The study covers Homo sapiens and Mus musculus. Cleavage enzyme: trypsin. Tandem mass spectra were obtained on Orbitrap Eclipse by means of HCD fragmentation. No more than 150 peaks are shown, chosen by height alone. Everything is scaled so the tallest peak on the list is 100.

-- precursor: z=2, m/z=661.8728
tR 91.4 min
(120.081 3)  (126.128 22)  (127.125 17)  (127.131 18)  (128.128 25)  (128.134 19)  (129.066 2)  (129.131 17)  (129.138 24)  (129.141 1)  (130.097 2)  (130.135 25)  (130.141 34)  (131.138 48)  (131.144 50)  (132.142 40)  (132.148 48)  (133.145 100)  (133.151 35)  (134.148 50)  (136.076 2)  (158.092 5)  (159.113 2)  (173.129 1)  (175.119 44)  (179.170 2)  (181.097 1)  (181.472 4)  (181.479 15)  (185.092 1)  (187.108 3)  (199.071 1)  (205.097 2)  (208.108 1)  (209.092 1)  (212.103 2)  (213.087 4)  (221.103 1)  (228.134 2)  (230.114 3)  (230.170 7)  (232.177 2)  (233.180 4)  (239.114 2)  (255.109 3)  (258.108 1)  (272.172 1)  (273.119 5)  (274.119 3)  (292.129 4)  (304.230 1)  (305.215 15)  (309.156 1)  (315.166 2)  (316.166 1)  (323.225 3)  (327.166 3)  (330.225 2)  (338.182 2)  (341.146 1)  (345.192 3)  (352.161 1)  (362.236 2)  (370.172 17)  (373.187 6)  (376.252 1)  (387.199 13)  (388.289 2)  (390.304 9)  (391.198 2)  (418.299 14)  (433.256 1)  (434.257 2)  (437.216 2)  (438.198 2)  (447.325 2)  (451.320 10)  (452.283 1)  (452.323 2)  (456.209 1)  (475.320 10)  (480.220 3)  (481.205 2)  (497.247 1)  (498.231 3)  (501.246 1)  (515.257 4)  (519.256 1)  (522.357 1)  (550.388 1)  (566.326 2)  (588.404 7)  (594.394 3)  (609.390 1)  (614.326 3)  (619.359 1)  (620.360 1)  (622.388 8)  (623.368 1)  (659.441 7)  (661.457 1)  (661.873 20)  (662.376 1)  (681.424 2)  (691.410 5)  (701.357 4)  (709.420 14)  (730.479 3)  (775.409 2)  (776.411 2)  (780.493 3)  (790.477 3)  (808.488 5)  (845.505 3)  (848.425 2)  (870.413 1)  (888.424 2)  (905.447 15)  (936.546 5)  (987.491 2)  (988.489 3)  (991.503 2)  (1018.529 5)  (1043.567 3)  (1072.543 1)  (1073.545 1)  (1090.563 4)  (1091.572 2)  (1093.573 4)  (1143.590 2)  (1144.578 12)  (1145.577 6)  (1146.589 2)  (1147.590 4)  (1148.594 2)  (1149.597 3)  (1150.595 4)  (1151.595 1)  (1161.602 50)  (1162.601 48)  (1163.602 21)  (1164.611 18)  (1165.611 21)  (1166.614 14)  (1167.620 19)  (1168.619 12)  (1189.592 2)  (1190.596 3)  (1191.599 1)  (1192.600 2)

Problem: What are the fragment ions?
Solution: 133.145 [reporter], 131.144 [reporter], 134.148 [reporter], 131.138 [reporter], 132.148 [reporter], 175.119 [y1], 132.142 [reporter], 133.151 [reporter], 130.141 [reporter], 128.128 [reporter], 130.135 [reporter], 129.138 [reporter], 126.128 [reporter], 661.873 [prec^2+], 128.134 [reporter], 127.131 [reporter], 127.125 [reporter], 129.131 [reporter], 370.172 [y3-NH3], 305.215 [whole tag], 905.447 [y8], 418.299 [b1], 709.420 [b4], 387.199 [y3], 475.320 [b2], 390.304 [a1], 622.388 [b3], 273.119 [y2-NH3], 691.410 [b4-H2O], 808.488 [b5], 936.546 [b6], 158.092 [y1-NH3], 701.357 [y6], 515.257 [y4], 292.129 [int. GFS], 274.119 [int. GFS-H2O], 614.326 [y5], 120.081 [Imm-F], 790.477 [b5-H2O], 594.394 [a3], 498.231 [y4-NH3], 780.493 [a5], 848.425 [y7], 391.198 [int. GFSV], 681.424 [a4], 888.424 [y8-NH3], 447.325 [a2], 315.166 [int. SVQ], 341.146 [int. QPD], 662.376 [prec^2+ isotope], 129.141 [reporter], 497.247 [y4-H2O]

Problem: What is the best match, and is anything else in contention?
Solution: (+304.21)-IGFSVQPDR
Certainty: very strong
Close rivals: n/a

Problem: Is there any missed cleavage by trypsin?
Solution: None present.

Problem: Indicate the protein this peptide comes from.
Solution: E3 ubiquitin-protein ligase UBR5 (UBR5, O95071, Homo sapiens), residues 70 to 78 (shared; other genes: 1).